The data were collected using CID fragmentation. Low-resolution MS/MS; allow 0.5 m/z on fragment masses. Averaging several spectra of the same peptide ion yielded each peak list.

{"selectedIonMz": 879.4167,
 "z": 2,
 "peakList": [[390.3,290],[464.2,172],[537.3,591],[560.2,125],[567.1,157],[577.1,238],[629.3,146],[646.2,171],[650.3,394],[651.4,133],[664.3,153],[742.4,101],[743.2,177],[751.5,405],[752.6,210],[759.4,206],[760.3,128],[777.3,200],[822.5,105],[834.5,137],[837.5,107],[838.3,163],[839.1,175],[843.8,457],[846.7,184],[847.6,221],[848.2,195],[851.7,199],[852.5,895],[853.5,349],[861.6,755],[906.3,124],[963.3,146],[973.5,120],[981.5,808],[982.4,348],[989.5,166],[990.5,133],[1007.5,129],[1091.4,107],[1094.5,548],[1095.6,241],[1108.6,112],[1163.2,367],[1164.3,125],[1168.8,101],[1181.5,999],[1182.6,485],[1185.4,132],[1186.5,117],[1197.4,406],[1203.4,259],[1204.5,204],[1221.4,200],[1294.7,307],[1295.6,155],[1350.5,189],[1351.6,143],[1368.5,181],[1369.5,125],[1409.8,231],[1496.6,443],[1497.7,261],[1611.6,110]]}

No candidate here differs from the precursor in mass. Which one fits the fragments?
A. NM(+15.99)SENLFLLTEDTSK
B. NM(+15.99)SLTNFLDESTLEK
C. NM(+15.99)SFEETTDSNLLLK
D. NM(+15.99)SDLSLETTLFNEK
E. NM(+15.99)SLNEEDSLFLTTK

Candidate D. Tally of matched b and y ions: 6 for A, 7 for B, 5 for C, 22 for D and 6 for E.

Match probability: 0.99
Identified fragments: y3 = 390.3, b4 = 464.2, y4 = 537.3, b5-NH3 = 560.2, b5 = 577.1, b6-H2O = 646.2, y5 = 650.3, y5 isotope = 651.4, b6 = 664.3, y6 = 751.5, y6 isotope = 752.6, b7-H2O = 759.4, b7 = 777.3, y14++ = 822.5, y7-H2O = 834.5, y7 = 852.5, y7 isotope = 853.5, b8 = 906.3, y8 = 981.5, y8 isotope = 982.4, b9-H2O = 989.5, b9-H2O isotope = 990.5, b9 = 1007.5, b10-NH3 = 1091.4, y9 = 1094.5, y9 isotope = 1095.6, b10 = 1108.6, y10 = 1181.5, y10 isotope = 1182.6, b11 = 1221.4, y11 = 1294.7, y11 isotope = 1295.6, b12-H2O = 1350.5, b12 = 1368.5, b12 isotope = 1369.5, y12 = 1409.8, y13 = 1496.6, y13 isotope = 1497.7, b14 = 1611.6